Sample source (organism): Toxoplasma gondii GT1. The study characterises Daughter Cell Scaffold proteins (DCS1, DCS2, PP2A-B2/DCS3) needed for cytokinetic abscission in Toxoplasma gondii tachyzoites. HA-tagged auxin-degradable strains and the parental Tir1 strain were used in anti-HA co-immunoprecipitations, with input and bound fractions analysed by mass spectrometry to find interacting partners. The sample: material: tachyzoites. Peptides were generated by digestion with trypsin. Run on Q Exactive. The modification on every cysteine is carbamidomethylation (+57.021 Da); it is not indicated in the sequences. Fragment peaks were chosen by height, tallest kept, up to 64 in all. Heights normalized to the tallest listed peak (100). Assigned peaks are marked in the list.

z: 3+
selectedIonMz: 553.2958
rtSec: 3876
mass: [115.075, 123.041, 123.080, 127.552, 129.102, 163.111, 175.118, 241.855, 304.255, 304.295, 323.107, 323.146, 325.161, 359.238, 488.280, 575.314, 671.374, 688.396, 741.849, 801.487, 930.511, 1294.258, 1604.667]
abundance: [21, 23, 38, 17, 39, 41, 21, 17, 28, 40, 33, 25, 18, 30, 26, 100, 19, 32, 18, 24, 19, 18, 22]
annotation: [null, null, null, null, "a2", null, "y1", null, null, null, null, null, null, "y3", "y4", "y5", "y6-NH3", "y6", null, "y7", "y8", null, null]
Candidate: GVEEEALELLSEALR
Estimated confidence: very high, 99%
Modified residues: none
Elemental formula: C71H120N18O27
Cleavages seen: 7 of 14
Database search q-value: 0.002